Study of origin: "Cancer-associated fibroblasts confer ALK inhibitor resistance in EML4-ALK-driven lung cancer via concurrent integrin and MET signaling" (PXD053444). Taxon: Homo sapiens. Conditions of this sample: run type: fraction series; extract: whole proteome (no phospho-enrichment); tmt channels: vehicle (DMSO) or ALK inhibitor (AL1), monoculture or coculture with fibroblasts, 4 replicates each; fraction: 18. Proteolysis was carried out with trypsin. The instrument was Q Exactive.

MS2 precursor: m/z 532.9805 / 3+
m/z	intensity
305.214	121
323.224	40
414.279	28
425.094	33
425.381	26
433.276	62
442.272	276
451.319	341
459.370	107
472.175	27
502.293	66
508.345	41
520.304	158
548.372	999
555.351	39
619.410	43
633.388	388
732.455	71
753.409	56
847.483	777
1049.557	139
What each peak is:
mz,ion
305.214,intact tag
433.276,b(1)
451.319,y(1)
502.293,b(2)-H2O
520.304,b(2)
548.372,y(2)
619.410,y(3)
633.388,b(3)
732.455,b(4)
847.483,b(5)
1049.557,b(7)
Best hit: [TMTpro]-QSLVDMAPK[TMTpro] (confidence 0.99)
Molecular formula: C58[13C]14H123N13[15N]4O20S
Calculated monoisotopic mass: 1595.9202 Da
Error: -0.3 ppm
Explained intensity: 82%
Protein match: DNA-directed RNA polymerases I, II, and III subunit RPABC1 (POLR2E, P19388)
Species: Homo sapiens
Measured neutral mass: 1595.920 Da
Order not fixed by the main ion series: none